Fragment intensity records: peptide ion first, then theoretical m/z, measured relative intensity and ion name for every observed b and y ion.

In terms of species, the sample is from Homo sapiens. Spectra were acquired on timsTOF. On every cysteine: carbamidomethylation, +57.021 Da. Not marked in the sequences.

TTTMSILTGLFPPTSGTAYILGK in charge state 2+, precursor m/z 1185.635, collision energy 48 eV
{317.218, 0.840} (y3+)
{430.302, 0.507} (y4+)
{635.307, 0.894} (b6+)
{849.439, 0.747} (b8+)
{906.460, 0.693} (b9+)
{1019.544, 0.827} (b10+)
{1107.604, 1.000} (y11+)
{1166.613, 0.586} (b11+)
{1204.657, 0.947} (y12+)
{1622.879, 0.693} (y16+)

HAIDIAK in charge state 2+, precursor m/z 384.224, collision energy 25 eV
{209.103, 0.491} (b2+)
{218.150, 0.778} (y2+)
{331.234, 0.599} (y3+)
{550.298, 0.707} (b5+)
{621.336, 0.299} (b6+)
{630.382, 1.000} (y6+)

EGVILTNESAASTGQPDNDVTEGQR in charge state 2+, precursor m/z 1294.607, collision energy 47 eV
{360.199, 0.981} (y3+)
{590.289, 0.702} (y5+)
{613.356, 0.221} (b6+)
{689.358, 0.885} (y6+)
{804.385, 0.510} (y7+)
{856.441, 0.577} (b8+)
{918.428, 0.904} (y8+)
{1085.547, 0.423} (b11+)
{1130.507, 1.000} (y10+)
{1172.579, 0.769} (b12+)
{1416.635, 0.519} (y13+)
{1458.707, 0.625} (b15+)
{1503.667, 0.625} (y14+)